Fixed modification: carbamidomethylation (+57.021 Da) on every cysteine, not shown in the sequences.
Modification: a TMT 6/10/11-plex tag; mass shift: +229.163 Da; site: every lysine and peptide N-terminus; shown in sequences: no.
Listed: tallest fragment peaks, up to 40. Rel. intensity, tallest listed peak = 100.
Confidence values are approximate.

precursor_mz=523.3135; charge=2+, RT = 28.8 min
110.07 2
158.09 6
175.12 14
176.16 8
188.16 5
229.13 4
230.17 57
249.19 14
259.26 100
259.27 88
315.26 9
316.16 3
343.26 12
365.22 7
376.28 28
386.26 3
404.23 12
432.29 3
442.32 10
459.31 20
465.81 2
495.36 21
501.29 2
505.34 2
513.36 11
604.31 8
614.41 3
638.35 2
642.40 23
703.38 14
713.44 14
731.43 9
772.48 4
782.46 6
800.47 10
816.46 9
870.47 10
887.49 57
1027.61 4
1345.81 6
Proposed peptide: LVAEASAR (prob. 99%)
PTMs: only the fixed ones | Chemical formula: C42[13C]4H81N12[15N]O14 | Precursor error: -0.6 ppm | Share of listed intensity explained: 39% | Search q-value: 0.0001 | From protein: Stage V sporulation protein B (spoVB, Q00758) | Position in protein: 68-75 | Protein's organism: Bacillus subtilis | Precursor neutral mass: 1044.612 Da | Stretches of unproven order: none
What each peak is: 230.17 whole tag; 642.40 b4; 495.36 b3-H2O; 175.12 y1; 703.38 y7; 713.44 b5; 343.26 b1; 404.23 y4; 513.36 b3; 800.47 b6; 442.32 b2; 315.26 a1; 604.31 y6; 158.09 y1-NH3; 782.46 b6-H2O; 229.13 y2-NH3; 772.48 a6; 614.41 a4; 316.16 y3-NH3

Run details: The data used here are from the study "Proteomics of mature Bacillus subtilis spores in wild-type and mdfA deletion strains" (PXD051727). Organism of origin: Bacillus subtilis PY79. Experimental condition: strain: PY79; material: mature spores; extract: high pH reversed-phase peptide fraction; fraction: 3. Cleavage enzyme: trypsin. Spectra were acquired on Orbitrap Fusion.